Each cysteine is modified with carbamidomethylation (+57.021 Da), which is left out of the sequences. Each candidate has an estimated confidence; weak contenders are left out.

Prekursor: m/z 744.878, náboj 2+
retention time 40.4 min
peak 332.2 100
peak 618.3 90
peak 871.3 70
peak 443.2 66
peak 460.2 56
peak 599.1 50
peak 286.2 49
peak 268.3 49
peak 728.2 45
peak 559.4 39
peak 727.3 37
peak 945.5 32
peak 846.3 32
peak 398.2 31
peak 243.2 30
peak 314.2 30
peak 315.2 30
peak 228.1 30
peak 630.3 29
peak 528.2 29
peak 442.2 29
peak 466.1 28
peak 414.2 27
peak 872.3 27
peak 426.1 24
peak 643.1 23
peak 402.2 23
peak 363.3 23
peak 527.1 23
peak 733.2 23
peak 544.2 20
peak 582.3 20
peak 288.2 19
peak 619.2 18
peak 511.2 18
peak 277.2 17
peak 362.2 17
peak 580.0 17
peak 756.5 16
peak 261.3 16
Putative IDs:
1. [Gln->pyro-Glu]-QRFEVIDSENLR | 99%
Cleavages seen: 7 of 11
From protein: Protein translocase subunit SecA (secA, P28366)
Residues: 613-624
Organism: Bacillus subtilis
Fragment matches: b2 (268.3) | y2 (288.2) | b3-NH3 (398.2) | y3 (402.2) | b4-NH3 (527.1) | b4 (544.2) | y5 (618.3) | y5 iso1 (619.2) | b5 (643.1) | y6 (733.2) | b6 (756.5) | y7 (846.3) | b7 (871.3) | b7 iso1 (872.3) | y8 (945.5)

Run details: Species of origin: Bacillus subtilis subsp. subtilis NCIB 3610 = ATCC 6051 = DSM 10. Recorded for this sample: strain: NCIB 3610; material: pellicle biofilm cells; time: 32 h. Protease used: trypsin. The technique used to fragment the peptides was HCD. Fragments were measured at unit resolution, so match them within 0.5 m/z.